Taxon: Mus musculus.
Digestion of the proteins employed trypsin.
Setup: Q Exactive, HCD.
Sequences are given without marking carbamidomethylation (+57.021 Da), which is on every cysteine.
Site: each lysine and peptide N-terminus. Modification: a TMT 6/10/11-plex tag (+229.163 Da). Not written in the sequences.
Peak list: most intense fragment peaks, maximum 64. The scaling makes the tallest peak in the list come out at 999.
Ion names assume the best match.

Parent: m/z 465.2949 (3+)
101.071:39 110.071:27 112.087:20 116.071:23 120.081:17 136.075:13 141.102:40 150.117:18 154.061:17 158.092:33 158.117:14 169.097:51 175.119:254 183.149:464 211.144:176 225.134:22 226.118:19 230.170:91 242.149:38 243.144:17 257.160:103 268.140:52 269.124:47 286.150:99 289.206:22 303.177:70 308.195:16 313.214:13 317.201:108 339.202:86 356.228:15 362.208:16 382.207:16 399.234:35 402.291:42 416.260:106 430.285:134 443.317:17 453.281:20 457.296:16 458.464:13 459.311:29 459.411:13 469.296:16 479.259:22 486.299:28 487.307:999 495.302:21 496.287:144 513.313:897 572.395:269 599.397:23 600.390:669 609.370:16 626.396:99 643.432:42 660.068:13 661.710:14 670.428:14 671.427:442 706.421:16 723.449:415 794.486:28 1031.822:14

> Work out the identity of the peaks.
101.07: Imm-Q, 112.09: Imm-R-NH3, 141.10: internal AP-CO, 158.09: y1-NH3+, 169.10: internal AP, 175.12: y1+, 183.15: internal PL-CO, 211.14: internal PL, 230.17: intact tag, 242.15: internal LQ, 257.16: y4++, 286.15: y2-NH3+, 289.21: a1+, 303.18: y2+, 308.20: internal PLP, 317.20: b1+, 339.20: internal PLQ, 399.23: y3-NH3+, 402.29: a2+, 416.26: y3+, 430.29: b2+, 459.31: a3+, 469.30: b3-H2O+, 487.31: b3+, 495.30: y4-H2O+, 496.29: y4-NH3+, 513.31: y4+, 572.40: a4+, 600.39: b4+, 609.37: y5-NH3+, 626.40: y5+, 643.43: a5+, 671.43: b5+, 706.42: y6-NH3+, 723.45: y6+, 794.49: y7+

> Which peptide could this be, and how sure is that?
SLGIAPLPLQR (secure)

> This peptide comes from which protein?
Microtubule-associated protein 1S (Map1s, Q8C052), residues 357 to 367.

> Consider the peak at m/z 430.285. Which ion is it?
m/z 430.285, ion b2+, the first 2 residues (SL), charge 1+.

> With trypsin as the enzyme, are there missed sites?
The peptide contains none.